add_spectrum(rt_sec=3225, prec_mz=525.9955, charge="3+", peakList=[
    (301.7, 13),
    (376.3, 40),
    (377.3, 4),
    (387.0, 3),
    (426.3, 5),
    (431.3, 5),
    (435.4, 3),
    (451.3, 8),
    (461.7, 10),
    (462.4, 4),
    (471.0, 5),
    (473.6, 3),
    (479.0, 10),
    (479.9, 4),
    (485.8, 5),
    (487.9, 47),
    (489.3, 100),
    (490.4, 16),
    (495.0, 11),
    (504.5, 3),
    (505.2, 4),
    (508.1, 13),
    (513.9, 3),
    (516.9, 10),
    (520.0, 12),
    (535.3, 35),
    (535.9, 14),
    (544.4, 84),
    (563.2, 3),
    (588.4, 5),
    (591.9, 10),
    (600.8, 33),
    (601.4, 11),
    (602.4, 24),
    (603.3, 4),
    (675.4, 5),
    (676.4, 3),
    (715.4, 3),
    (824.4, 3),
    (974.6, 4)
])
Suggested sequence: LK(+229.16)ETAESVLK(+229.16)
Match probability: 0.99
Modified residues: a TMT 6/10/11-plex tag on K2 and a TMT 6/10/11-plex tag on K10 | Chemical formula: C65[13C]8H128N14[15N]2O21 | Calculated mass: 1574.9649 Da | Error: -0.1 ppm | Cleavages seen: 4 of 9 | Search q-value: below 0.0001 | From protein: Heat shock 70 kDa protein 4 (HSPA4, P34932) | Location: 125-134 | Residues whose order the peaks leave open: L1-E6
Peak identities: 376.3 = y1 | 377.3 = y1 M+1 | 451.3 = b6²⁺ | 485.8 = b7-H2O²⁺ | 489.3 = y2 | 490.4 = y2 M+1 | 495.0 = b7²⁺ | 520.0 = p-H2O³⁺ | 535.3 = b8-H2O²⁺ | 544.4 = b8²⁺ | 588.4 = y3 | 591.9 = b9-H2O²⁺ | 600.8 = b9²⁺ | 675.4 = y4

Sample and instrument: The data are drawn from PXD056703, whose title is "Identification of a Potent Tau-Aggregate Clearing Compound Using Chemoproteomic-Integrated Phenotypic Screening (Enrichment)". Sample from Homo sapiens. Protein digestion was performed with trypsin. Instrument: Orbitrap Fusion Lumos (fragmentation by CID). Low-resolution MS/MS; allow 0.5 m/z on fragment masses.